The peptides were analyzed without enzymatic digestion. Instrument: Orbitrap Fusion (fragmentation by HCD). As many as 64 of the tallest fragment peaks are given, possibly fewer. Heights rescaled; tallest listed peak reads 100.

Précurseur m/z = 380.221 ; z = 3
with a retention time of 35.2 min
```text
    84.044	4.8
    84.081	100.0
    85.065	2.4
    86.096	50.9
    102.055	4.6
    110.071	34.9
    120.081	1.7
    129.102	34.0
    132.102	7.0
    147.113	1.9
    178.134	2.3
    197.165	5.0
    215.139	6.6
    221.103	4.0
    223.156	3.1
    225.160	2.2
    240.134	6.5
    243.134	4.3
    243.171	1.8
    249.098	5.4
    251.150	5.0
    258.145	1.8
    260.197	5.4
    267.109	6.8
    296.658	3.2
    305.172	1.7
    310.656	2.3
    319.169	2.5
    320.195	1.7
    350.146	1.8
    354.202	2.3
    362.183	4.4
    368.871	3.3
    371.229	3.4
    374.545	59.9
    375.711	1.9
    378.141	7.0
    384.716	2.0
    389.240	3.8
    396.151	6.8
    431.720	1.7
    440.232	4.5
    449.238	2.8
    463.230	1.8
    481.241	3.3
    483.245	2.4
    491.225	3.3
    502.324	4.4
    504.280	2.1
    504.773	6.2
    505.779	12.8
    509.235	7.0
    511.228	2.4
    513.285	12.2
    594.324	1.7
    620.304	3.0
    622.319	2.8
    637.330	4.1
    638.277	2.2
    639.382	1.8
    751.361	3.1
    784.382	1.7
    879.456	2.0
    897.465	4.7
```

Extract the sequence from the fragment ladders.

The precursor appears at m/z 380.221 with charge 3+; its neutral mass is 1137.641 Da.

From a start of water plus a proton (19.018), the y ions read from the C-terminal end:
y1 132.102: +113.084 = L/I
y2 260.197: +128.095 = K
y3 389.240: +129.043 = E
y4 502.324: +113.084 = L/I
y5 639.382: +137.058 = H
y7 897.465: +258.083 = a gap consistent with E + E
From the last y ion up to MH+: 241.18 = a gap, perhaps K + L/I

b ions in order from the N-terminus, measured from a proton (1.007):
b 371.229: +370.222 = a gap that this step does not resolve
b 637.330: +266.101 = a gap, perhaps E + H
b 879.456: +242.126 = a gap, perhaps E + L/I, or K + N
How far from the last b ion to MH+ minus water? 241.18 = a gap, perhaps K + L/I

Between the cleavages of b 371.229 and y 897.465, by the precursor mass: 129.04 = E
Between the cleavages of b 371.229 and y 639.382, by the precursor mass: 129.04 = E

Partial sequence: (241.18 Da)EEHLEKL. Read L as L or I.

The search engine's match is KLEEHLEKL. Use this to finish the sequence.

241.18 = KL (calculated 241.179)
Calculated mass 1137.639 Da; observed 1137.641 Da.

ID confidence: 0.99
Fragment ions: imm E-H2O 84.044, imm K-NH3 84.081, imm L/I 86.096, imm E 102.055, imm H 110.071, y1 132.102, internal LE-CO 215.139, internal HL-CO 223.156, b2-NH3 225.160, internal EK-H2O 240.134, internal LE 243.134, y2-NH3 243.171, internal EH-H2O 249.098, internal HL 251.150, internal EK 258.145, y2 260.197, internal EH 267.109, b5-NH3++ 310.656, b5++ 319.169, y5++ 320.195, b3-NH3 354.202, b3 371.229, precursor-NH3+++ 374.545, b6++ 375.711, internal EEH-H2O 378.141, y6++ 384.716, y3 389.240, internal EEH 396.151, b7-NH3++ 431.720, b7++ 440.232, y7++ 449.238, b4-NH3 483.245, y4 502.324, b8++ 504.280, y8++ 505.779, internal LEEH 509.235, b5-NH3 620.304, b5 637.330, y5 639.382, b7 879.456, y7 897.465